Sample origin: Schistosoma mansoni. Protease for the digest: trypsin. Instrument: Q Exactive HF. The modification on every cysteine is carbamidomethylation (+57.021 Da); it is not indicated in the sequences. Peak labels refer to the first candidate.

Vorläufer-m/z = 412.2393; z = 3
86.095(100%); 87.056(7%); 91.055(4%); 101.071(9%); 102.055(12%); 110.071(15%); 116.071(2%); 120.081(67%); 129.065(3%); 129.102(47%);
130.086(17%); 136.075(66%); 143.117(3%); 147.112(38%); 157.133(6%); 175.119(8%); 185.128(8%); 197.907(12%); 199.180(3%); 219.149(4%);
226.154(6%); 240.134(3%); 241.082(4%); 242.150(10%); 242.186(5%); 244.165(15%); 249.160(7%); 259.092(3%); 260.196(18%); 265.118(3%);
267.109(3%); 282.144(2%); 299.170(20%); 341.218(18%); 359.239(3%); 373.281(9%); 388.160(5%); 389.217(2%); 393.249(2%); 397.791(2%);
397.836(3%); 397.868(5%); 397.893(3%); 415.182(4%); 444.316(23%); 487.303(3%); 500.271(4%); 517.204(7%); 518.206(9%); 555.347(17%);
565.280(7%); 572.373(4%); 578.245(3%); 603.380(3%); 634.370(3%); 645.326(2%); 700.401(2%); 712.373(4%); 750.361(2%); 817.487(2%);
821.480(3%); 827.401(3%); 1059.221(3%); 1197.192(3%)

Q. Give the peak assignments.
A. y1 +K 147.112, y2 +I 260.196, y3 +L 373.281, y4 +A 444.316, y5 +Q 572.373, b2 +LK 242.186, b4 +EE 500.271, y1-H2O 129.102, y1-NH3 130.086, y5-NH3 555.347, b5-H2O 645.326, internal-AL-CO 157.133, internal-AL 185.128, internal-EE-H2O 241.082, internal-EE 259.092, immonium L/I 86.095, immonium Q 101.071, immonium E 102.055, immonium Y 136.075

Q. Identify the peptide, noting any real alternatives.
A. LKEEYQALIK
Match confidence: 0.99
Other contenders: nothing close